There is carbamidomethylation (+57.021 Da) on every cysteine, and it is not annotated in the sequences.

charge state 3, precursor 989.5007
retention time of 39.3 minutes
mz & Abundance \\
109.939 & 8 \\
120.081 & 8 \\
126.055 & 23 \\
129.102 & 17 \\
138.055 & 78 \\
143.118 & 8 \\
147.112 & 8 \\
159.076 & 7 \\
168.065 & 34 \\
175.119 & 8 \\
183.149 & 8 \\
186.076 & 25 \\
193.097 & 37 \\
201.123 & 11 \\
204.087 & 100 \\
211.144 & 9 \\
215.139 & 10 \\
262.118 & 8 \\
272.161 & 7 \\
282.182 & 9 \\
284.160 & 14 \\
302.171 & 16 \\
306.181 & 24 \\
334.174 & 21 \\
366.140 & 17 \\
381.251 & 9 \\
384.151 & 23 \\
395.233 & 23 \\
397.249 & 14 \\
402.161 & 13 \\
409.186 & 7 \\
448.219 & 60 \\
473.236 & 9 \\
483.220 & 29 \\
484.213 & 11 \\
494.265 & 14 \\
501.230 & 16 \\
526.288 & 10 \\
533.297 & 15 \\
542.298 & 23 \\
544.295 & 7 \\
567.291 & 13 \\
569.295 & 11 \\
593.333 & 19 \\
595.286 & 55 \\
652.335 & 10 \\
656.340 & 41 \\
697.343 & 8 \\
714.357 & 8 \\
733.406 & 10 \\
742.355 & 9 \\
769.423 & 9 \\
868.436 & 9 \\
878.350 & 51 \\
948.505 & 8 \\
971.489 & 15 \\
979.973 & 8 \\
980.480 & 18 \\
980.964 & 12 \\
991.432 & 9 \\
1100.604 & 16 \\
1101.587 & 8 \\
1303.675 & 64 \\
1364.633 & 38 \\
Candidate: no confident match

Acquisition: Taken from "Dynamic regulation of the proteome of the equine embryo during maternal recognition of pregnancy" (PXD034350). Sampled organism(s): Equus caballus. Sample conditions: material: embryo (conceptus). Digested with trypsin. Precursors were fragmented using HCD; instrument: Q Exactive HF.